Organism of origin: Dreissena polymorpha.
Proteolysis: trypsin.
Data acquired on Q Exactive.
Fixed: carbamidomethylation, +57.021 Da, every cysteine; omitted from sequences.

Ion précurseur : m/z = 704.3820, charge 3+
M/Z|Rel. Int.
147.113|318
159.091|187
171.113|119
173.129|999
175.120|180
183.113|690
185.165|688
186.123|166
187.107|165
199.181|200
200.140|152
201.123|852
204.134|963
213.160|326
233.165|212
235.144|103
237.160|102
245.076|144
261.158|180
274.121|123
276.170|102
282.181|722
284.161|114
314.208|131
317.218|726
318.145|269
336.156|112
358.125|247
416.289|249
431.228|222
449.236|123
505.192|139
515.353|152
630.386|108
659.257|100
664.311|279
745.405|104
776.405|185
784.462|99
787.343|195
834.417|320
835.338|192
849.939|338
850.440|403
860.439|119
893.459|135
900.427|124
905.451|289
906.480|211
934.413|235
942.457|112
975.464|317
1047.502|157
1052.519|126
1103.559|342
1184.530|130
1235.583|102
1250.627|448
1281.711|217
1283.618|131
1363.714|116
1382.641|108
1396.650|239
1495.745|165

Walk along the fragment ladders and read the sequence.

Precursor m/z = 704.3820, charge = 3+, neutral mass = 2110.124 Da.

The y ladder begins at 19.018 (water plus a proton) and is read from the C-terminus:
y1 147.113: +128.095 = K
y2 204.134: +57.021 = G
y3 317.218: +113.084 = L/I
y4 416.289: +99.071 = V
y5 515.353: +99.064 = V
y6 630.386: +115.033 = D
y7 745.405: +115.019 = D
y8 860.439: +115.034 = D
y9 975.464: +115.025 = D
y10 1103.559: +128.095 = K
y11 1250.627: +147.068 = F
y12 1363.714: +113.087 = L/I
MH+ exceeds the last y ion by 747.42, corresponding to unidentified residues

Reading, N- to C-terminus: {747.42}LFKDDDDVVLGK (unresolved stretches are given as masses). Any L could be I.

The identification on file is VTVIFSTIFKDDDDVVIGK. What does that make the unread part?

Gap 747.42 -> VTVIFST (747.417)
Whole peptide: calculated 2110.120 Da, measured 2110.124.

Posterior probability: 0.99
Peak identities:
- a_2, 173.13
- y_2, 204.13
- b_2, 201.12
- y_3, 317.22
- b_3-H2O, 282.18
- b_2-H2O, 183.11
- VI-CO internal, 185.17
- y_11, 1250.63
- y_15^2+ iso1, 850.44
- y_10, 1103.56
- y_15^2+, 849.94
- VI internal, 213.16
- y_1, 147.11
- y_9, 975.46
- FST-H2O internal, 318.15
- y_4, 416.29
- IF-CO internal, 233.17
- y_16^2+, 906.48
- y_14^2+, 776.41
- IF internal, 261.16
- y_2-H2O, 186.12
- y_2-NH3, 187.11
- y_5, 515.35
- TVI internal, 314.21
- IFST internal, 449.24
- IG internal, 171.11
- y_8, 860.44
- y_12, 1363.71
- FST internal, 336.16
- y_6, 630.39
- y_7, 745.41
- FK internal, 276.17